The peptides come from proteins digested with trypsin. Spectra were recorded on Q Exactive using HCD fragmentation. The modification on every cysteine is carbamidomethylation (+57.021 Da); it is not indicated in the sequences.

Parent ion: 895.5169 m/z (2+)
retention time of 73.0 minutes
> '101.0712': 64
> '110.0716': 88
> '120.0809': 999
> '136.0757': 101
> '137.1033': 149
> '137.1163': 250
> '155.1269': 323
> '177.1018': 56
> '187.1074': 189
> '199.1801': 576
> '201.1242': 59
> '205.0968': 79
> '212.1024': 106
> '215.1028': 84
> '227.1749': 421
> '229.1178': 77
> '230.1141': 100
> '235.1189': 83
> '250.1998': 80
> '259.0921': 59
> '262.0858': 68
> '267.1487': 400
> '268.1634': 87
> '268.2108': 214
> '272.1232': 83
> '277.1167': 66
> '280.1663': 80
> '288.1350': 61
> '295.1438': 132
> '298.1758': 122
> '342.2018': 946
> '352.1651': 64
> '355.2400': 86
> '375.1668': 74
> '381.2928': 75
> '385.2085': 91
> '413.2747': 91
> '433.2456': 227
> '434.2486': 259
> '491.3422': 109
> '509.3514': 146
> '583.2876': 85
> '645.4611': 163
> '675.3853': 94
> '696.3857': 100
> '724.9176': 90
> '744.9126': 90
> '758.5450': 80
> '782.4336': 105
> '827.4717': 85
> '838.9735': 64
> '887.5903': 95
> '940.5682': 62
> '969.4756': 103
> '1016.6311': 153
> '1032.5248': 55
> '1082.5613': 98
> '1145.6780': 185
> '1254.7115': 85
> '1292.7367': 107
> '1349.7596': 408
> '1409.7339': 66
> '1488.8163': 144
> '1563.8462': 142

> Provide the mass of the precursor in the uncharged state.
Evaluating 2 × (m/z − 1.00728) gives 1789.019 Da.

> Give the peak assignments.
155.13: y1, 268.21: y2, 381.29: y3, 509.35: y4, 645.46: y5, 758.55: y6, 887.59: y7, 1016.63: y8, 1145.68: y9, 1292.74: y10, 1349.76: y11, 675.39: y11++, 724.92: y12++, 1563.85: y13, 782.43: y13++, 838.97: y14++, 227.17: b2, 342.20: b3, 1409.73: b12, 137.12: y1-H2O, 250.20: y2-H2O, 491.34: y4-H2O, 199.18: a2, 177.10: internal GF-CO, 187.11: internal DV-CO, 201.12: internal LD-CO, 205.10: internal GF, 215.10: internal DV, 229.12: internal LD, 259.09: internal EE, 272.12: internal DVG, 277.12: internal FE, 385.21: internal LDVG, 101.07: imm Q, 120.08: imm F

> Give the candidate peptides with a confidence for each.
ILDVGFEEELK[Label:13C(6)15N(2)]QIIK[Label:13C(6)15N(2)]
Estimated probability: 0.99

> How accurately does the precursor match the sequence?
Computed m/z 895.5177, giving -0.9 ppm error.